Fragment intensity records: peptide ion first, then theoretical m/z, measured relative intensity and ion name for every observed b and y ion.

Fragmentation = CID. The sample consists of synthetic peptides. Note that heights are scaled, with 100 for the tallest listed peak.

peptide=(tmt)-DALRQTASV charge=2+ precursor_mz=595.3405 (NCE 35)
205.12	9	y_2
343.21	23	b_4²⁺
345.20	50	b_1
407.24	14	b_5²⁺
416.23	18	b_2
457.77	18	b_6²⁺
493.29	45	b_7²⁺
529.32	27	b_3
536.80	100	b_8²⁺
661.36	9	y_6
685.42	14	b_4
774.45	9	y_7
845.48	73	y_8
985.56	5	b_7

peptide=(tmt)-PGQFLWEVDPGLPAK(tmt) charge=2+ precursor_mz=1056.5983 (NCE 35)
376.28	6	y_1
512.30	4	b_3
544.37	31	y_3
657.45	4	y_4
659.37	7	b_4
714.47	2	y_5
772.46	11	b_5
811.52	100	y_6
926.55	5	y_7
958.53	9	b_6
1025.62	3	y_8
1087.58	14	b_7
1154.66	4	y_9
1186.65	12	b_8
1301.67	95	b_9
1340.74	4	y_10
1453.83	2	y_11
1455.75	3	b_11
1568.83	12	b_12
1600.89	1	y_12
1736.92	1	b_14

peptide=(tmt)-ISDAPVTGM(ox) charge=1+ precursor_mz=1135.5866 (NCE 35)
343.25	3	b_1
430.29	5	b_2
520.24	10	y_5
545.31	100	b_3
591.28	6	y_6
616.35	58	b_4
713.40	9	b_5
793.34	4	y_8
812.47	45	b_6
913.52	34	b_7
970.54	28	b_8

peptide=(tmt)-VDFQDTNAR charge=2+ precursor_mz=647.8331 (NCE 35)
329.24	10	b_1
360.20	2	y_3
444.27	53	b_2
461.25	94	y_4
576.27	3	y_5
591.33	8	b_3
704.33	4	y_6
719.39	12	b_4
834.42	100	b_5
851.40	54	y_7
935.47	6	b_6
966.43	18	y_8
1049.51	6	b_7
1120.55	7	b_8

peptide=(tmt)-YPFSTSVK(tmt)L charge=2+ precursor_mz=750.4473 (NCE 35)
393.23	41	b_1
489.36	12	y_2
490.29	3	b_2
554.33	2	y_8²⁺
588.43	4	y_3
637.35	5	b_3
675.46	8	y_4
684.90	35	b_8²⁺
724.39	4	b_4
776.51	6	y_5
825.43	2	b_5
863.54	9	y_6
912.47	3	b_6
1010.61	4	y_7
1011.53	6	b_7
1107.66	100	y_8

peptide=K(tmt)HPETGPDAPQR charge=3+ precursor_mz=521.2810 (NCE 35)
248.17	8	b_2²⁺
296.69	1	b_3²⁺
342.18	3	y_6²⁺
361.21	24	b_4²⁺
400.23	6	y_3
411.74	9	b_5²⁺
440.25	11	b_6²⁺
471.27	39	y_4
485.73	2	y_9²⁺
488.77	1	b_7²⁺
495.32	100	b_2
534.26	48	y_10²⁺
546.29	42	b_8²⁺
581.81	4	b_9²⁺
586.29	1	y_5
683.35	11	y_6
694.36	2	b_11²⁺
740.37	13	y_7
841.42	25	y_8
970.46	2	y_9
1067.51	2	y_10

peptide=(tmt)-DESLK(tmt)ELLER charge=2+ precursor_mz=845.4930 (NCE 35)
330.19	3	y_5²⁺
345.20	7	b_1
417.25	1	y_3
474.24	10	b_2
508.82	6	y_6²⁺
530.33	23	y_4
561.27	4	b_3
565.36	6	y_7²⁺
580.83	10	b_6²⁺
608.88	14	y_8²⁺
637.37	15	b_7²⁺
659.37	9	y_5
673.40	100	y_9²⁺
674.36	5	b_4
693.92	15	b_8²⁺
758.44	47	b_9²⁺
1016.63	5	y_6
1031.61	11	b_5
1129.71	7	y_7
1160.66	12	b_6
1216.75	13	y_8
1273.74	6	b_7
1345.79	7	y_9
1386.82	2	b_8
1515.87	23	b_9